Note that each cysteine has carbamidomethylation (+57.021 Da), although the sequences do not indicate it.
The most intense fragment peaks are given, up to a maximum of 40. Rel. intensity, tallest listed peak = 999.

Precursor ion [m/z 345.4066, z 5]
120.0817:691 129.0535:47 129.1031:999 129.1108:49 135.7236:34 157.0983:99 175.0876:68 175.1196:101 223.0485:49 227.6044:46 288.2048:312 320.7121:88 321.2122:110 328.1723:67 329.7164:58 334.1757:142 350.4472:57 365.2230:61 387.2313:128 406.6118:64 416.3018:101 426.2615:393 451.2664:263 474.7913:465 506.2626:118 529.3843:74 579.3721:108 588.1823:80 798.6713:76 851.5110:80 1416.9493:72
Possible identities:
#1 GVFTKELPSGKKYLR (99%)
Elemental formula: C80H131N21O21; Calculated monoisotopic mass: 1721.9828 Da; Precursor mass error: +8.0 ppm; Explained intensity: 71%; Backbone bonds with an ion: 7 of 14; Protein: Peroxiredoxin-6 (PRDX6, P30041); Protein positions: 205-219; Organism: Homo sapiens; Neutral mass: 1721.997 Da
Annotation:
120.08 imm(F)
129.10 a2
157.10 b2
175.12 y1
288.20 y2
426.26 y7++
451.27 y3
474.79 y8++
506.26 internal FTKE
579.37 y4
851.51 y7

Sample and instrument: Sampled organism(s): Homo sapiens. The digesting enzyme was trypsin. These are HCD spectra.